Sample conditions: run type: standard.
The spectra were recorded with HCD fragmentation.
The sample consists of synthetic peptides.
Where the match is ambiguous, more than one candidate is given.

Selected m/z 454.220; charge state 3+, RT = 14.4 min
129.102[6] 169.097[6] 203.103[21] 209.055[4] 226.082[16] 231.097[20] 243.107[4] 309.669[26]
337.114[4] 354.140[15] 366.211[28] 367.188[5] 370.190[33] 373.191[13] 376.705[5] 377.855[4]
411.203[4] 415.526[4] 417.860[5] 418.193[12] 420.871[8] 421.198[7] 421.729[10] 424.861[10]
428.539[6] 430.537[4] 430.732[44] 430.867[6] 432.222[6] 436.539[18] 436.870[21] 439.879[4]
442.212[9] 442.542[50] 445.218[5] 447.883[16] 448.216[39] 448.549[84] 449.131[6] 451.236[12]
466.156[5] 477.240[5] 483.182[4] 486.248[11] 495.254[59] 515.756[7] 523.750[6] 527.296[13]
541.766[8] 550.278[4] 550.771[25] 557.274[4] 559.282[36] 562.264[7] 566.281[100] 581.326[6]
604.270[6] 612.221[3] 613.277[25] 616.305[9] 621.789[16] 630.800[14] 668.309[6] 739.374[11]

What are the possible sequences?
ENQEELGETRR
P(correct): 99%

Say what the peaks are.
309.669 = y5++, 366.211 = y6++ +L, 430.732 = y7++ +E, 495.254 = y8++ +E, 559.282 = y9++ +Q, 373.191 = y9+++, 616.305 = y10++ +N, 411.203 = y10+++, 421.729 = y7-H2O++, 486.248 = y8-H2O++, 550.278 = y9-H2O++, 550.771 = y9-NH3++, 226.082 = b2-H2O+, 354.140 = b3-H2O+, 483.182 = b4-H2O+, 612.221 = b5-H2O+, 448.216 = prec-H2O+++, 448.549 = prec-NH3+++, 203.103 = int. ET-CO, 231.097 = int. ET, 243.107 = int. NQ